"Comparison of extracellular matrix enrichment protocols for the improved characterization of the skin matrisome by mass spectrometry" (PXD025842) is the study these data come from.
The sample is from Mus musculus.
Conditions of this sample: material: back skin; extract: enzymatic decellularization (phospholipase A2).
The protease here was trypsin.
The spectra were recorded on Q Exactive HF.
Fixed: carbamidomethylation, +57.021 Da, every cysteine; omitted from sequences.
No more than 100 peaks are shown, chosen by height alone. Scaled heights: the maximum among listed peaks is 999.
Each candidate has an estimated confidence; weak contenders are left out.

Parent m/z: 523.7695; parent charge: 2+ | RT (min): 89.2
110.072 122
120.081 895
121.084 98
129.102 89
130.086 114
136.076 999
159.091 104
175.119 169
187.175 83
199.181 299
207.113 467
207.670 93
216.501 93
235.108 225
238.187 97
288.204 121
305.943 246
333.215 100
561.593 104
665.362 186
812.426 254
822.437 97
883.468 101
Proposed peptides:
1) YAFTFELR, almost certain, 99%
Mods: none
Elemental formula: C51H71N11O13
Calculated monoisotopic mass: 1045.5233 Da
Error: +1.1 ppm
Bond coverage: 5 of 7
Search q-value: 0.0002
Source protein: Carboxypeptidase A4 (Cpa4, Q6P8K8)
Position in protein: 376-383
Taxon: Mus musculus
Assignments: immonium F (120.081) | immonium F M+1 (121.084) | immonium Y (136.076) | y(1) (175.119) | a(2) (207.113) | b(2) (235.108) | y(2) (288.204) | y(5) (665.362) | y(6) (812.426) | y(7) (883.468)